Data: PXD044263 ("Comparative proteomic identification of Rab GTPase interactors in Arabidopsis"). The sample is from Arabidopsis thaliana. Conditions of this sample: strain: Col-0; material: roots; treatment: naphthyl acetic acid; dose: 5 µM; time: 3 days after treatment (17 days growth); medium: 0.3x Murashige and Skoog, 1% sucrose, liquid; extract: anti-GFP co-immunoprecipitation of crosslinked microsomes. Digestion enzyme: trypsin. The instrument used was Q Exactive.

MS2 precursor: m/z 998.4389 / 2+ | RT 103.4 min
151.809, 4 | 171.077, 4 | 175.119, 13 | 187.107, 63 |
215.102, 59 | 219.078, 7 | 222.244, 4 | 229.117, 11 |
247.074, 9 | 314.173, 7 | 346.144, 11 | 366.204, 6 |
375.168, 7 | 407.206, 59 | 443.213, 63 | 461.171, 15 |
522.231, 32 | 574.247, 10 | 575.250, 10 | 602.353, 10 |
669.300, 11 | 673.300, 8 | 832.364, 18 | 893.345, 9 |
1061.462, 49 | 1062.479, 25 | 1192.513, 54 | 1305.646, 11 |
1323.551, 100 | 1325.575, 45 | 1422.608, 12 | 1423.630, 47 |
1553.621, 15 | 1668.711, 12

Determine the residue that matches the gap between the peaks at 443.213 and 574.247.
Here the gap is 131.034, a match for methionine (M) with its residue mass of 131.040.

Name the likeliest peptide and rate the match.
1. DVLDMVMMTQYFDTMR, 99%

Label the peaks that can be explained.
175.119 y1; 187.107 a2; 215.102 b2; 219.078 internal DM-CO; 229.117 internal LD; 247.074 internal DM; 346.144 internal DMV; 407.206 y3; 443.213 b4; 522.231 y4; 574.247 b5; 669.300 y5; 832.364 y6; 1061.462 y8; 1192.513 y9; 1323.551 y10; 1422.608 y11